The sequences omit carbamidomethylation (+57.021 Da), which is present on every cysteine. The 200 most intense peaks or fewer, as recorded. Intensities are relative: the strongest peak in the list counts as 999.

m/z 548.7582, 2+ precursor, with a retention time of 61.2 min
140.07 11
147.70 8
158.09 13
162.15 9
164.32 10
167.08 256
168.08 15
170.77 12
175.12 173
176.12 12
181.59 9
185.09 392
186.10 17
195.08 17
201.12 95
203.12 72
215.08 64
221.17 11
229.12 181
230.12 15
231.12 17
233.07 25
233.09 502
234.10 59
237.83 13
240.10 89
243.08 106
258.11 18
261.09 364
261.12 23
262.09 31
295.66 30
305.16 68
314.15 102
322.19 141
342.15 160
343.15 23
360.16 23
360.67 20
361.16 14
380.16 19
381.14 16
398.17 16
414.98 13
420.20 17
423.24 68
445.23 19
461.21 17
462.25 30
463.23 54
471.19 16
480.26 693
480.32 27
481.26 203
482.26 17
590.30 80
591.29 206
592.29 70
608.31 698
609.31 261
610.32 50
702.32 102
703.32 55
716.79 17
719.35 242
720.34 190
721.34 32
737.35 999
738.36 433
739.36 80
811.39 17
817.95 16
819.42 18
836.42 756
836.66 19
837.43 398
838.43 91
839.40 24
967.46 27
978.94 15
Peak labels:
175.12	y1+
322.19	y2+
423.24	y3+
480.26	y4+
608.31	y5+
737.35	y6+
836.42	y7+
967.46	y8+
261.09	b2+
360.16	b3+
158.09	y1-NH3+
305.16	y2-NH3+
462.25	y4-H2O+
463.23	y4-NH3+
590.30	y5-H2O+
591.29	y5-NH3+
295.66	y5-H2O++
719.35	y6-H2O+
360.67	y6-NH3++
243.08	b2-H2O+
342.15	b3-H2O+
471.19	b4-H2O+
233.09	a2+
201.12	internal VE-CO
203.12	internal MV-CO
229.12	internal VE
231.12	internal MV
240.10	internal EQ-H2O
258.11	internal EQ
176.12	y1+ isotope
230.12	internal VE isotope
234.10	a2+ isotope
262.09	b2+ isotope
343.15	b3-H2O+ isotope
481.26	y4+ isotope
482.26	y4+ 2nd isotope
592.29	y5-NH3+ isotope
609.31	y5+ isotope
610.32	y5+ 2nd isotope
738.36	y6+ isotope
739.36	y6+ 2nd isotope
837.43	y7+ isotope
838.43	y7+ 2nd isotope
Proposed peptide: EMVEQGTFR (very high)
Mods: none
Precursor error: -0.0 ppm
Matched intensity: 82%
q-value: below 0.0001
Residues the ladder does not order: none

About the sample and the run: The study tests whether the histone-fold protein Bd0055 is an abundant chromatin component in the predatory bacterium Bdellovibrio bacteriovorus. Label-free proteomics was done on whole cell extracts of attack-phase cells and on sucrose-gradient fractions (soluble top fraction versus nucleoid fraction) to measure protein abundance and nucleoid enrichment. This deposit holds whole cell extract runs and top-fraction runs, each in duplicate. Conditions of this sample: organism: Bdellovibrio bacteriovorus; material: cells; extract: whole cell extract; method: Q Exactive, HCD, 120 min gradient. The peptides result from digestion with trypsin. Peptides were fragmented with HCD.